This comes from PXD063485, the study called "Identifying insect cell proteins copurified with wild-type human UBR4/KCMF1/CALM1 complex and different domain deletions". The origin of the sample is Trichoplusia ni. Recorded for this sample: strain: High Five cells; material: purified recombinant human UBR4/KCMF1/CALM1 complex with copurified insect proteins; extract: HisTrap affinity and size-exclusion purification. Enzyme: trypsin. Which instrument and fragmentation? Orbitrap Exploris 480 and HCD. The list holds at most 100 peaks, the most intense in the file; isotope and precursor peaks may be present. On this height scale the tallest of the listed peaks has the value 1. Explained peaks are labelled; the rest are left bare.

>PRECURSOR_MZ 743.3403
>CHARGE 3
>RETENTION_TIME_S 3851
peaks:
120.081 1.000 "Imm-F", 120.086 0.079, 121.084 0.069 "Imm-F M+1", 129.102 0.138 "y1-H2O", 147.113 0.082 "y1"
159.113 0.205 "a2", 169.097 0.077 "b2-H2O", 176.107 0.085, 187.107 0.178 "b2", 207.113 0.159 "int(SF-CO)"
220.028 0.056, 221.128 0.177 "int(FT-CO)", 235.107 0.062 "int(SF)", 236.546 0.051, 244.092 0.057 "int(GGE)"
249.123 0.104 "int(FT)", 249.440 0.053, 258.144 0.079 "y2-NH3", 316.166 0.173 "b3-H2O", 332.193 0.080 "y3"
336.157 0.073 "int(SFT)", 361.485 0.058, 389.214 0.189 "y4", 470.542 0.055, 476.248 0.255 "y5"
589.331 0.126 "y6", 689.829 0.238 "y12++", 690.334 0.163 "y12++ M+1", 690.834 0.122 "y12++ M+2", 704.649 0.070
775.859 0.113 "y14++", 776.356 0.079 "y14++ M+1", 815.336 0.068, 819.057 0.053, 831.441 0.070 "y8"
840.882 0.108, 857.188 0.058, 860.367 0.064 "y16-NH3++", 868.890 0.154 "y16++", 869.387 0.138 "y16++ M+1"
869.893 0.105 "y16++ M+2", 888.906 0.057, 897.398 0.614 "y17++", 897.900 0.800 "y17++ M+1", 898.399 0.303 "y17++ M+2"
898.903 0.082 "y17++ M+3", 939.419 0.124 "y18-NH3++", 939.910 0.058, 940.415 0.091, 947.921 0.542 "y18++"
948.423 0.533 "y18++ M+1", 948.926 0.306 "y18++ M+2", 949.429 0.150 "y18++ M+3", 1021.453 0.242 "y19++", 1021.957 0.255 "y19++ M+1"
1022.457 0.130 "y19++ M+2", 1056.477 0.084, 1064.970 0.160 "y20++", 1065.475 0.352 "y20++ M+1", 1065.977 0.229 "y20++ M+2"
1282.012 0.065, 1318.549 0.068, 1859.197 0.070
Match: VSFTGGEGDMREMNQLSGGQK (99%)
Modifications: none
Formula: C90H146N28O34S2
Mass error: -0.3 ppm
Intensity explained: 88%
Protein: Structural maintenance of chromosomes protein (LOC113505843, A0A7E5WUG4)
Protein positions: 1086-1106
Order taken from the database: G6-E7, G8-D9, M10-M13, N14-Q15, G19-Q20